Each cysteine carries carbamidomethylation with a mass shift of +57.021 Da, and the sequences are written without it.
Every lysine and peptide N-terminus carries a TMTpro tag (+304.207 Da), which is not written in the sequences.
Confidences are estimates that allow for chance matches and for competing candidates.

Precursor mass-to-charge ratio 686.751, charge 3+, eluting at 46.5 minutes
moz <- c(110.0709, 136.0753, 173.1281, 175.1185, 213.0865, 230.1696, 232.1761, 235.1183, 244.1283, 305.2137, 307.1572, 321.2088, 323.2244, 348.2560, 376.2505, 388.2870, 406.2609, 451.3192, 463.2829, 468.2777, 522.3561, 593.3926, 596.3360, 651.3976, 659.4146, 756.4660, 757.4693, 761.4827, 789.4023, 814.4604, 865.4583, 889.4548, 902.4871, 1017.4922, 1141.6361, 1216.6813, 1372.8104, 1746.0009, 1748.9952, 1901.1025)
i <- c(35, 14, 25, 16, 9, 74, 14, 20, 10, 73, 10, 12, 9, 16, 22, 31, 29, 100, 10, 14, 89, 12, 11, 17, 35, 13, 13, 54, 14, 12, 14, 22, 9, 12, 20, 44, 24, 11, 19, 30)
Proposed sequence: ASTATEKPAAAK (99%)
Molecular formula: C72[13C]21H159N17[15N]6O27
Calculated mass: 2057.2302 Da
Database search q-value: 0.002
Source protein: Histone H1.1 (H1-1, P43275)
Residues: 11-22
Measured neutral mass: 2057.231 Da
Peak assignments:
305.2137 intact tag
348.2560 a1
376.2505 b1
451.3192 y1
463.2829 b2
522.3561 y2
593.3926 y3
761.4827 y5
865.4583 b6

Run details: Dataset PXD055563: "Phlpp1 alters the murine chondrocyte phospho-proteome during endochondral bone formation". The sample material stems from Mus musculus. Conditions of this sample: material: chondrocytes; extract: total protein (unenriched); fraction: 10. Protease: trypsin. Instrument: Orbitrap Fusion Lumos.